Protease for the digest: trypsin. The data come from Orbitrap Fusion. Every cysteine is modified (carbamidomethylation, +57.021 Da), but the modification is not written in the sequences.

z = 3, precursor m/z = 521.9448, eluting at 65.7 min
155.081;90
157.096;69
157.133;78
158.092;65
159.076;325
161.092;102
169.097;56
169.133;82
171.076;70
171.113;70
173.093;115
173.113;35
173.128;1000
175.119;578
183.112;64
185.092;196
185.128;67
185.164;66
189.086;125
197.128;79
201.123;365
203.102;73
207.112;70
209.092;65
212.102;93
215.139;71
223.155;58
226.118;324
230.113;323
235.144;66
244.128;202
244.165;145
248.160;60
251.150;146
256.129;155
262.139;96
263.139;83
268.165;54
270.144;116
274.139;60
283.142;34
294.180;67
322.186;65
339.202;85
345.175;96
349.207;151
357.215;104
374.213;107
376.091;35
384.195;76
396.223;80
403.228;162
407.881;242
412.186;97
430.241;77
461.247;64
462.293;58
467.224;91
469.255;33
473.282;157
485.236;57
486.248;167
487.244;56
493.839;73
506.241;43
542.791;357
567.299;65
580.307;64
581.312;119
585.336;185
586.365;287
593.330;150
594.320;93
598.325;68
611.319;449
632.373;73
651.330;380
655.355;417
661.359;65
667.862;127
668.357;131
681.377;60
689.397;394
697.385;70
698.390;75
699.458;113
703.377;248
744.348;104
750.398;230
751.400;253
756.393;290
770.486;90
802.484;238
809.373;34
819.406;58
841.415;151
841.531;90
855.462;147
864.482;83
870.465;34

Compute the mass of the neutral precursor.
1562.813 Da; that is (m/z − 1.00728) times 3.

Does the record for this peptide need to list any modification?
Modifications to report: none.

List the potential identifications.
1. SAALHLARPEDLDR, 99%

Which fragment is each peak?
* 175.119 = y1
* 611.319 = y10(2+)
* 542.791 = y9(2+)
* 159.076 = b2
* 230.113 = b3
* 703.377 = y12(2+)
* 486.248 = y8(2+)
* 403.228 = y3
* 668.357 = y11(2+) 13C
* 667.862 = y11(2+)
* 744.348 = y6
* 212.102 = b3-H2O
* 158.092 = y1-NH3
* 322.186 = int ALH
* 469.255 = y12(3+)
Looks chimeric with: STVYMITTK/2 at m/z 522.28, with b2 189.086, y2 248.160, y3 349.207, y4 462.293, y5 593.330, y6 756.393, y7 855.462